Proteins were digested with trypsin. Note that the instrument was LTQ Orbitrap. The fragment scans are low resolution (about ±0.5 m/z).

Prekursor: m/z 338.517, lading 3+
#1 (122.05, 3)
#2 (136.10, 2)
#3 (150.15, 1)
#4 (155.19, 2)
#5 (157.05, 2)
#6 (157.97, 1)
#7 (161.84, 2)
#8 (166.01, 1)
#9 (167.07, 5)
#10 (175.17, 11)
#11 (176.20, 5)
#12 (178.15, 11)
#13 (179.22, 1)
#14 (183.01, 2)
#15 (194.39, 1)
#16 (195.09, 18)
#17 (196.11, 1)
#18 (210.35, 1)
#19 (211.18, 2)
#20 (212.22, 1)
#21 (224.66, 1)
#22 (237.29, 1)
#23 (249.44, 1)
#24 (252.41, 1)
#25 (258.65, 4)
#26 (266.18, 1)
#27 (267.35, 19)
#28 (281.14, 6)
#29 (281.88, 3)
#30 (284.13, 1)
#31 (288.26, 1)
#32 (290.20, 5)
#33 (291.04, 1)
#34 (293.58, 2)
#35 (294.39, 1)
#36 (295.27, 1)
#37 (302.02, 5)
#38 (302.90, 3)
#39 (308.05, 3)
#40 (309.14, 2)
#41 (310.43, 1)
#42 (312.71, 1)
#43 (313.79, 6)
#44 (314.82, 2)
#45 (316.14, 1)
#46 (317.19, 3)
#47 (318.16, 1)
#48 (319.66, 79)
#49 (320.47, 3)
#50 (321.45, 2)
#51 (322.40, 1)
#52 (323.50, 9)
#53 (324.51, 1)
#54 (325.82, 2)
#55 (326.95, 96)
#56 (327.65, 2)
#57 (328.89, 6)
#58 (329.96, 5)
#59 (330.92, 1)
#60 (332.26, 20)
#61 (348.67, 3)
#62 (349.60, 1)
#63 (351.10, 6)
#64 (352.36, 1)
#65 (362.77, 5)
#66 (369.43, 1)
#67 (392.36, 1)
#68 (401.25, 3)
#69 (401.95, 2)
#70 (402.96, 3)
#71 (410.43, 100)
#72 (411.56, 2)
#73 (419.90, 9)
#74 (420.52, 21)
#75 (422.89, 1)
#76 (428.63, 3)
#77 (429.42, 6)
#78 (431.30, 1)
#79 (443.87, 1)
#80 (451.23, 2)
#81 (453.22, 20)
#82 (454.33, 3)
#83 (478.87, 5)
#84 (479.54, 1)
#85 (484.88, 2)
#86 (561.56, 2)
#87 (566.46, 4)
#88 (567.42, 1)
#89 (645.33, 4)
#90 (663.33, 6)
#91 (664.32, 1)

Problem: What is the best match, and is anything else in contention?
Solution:
#1 GHRPLYDR [99%]

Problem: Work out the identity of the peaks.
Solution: 410.43: y6²⁺, 319.66: y7³⁺, 420.52: b7²⁺, 453.22: y3, 332.26: y5²⁺, 195.09: b2, 175.17: y1, 281.14: b5²⁺, 351.10: b3, 663.33: y5, 362.77: b6²⁺, 290.20: y2, 167.07: a2, 478.87: y7²⁺, 454.33: y3 isotope, 664.32: y5 isotope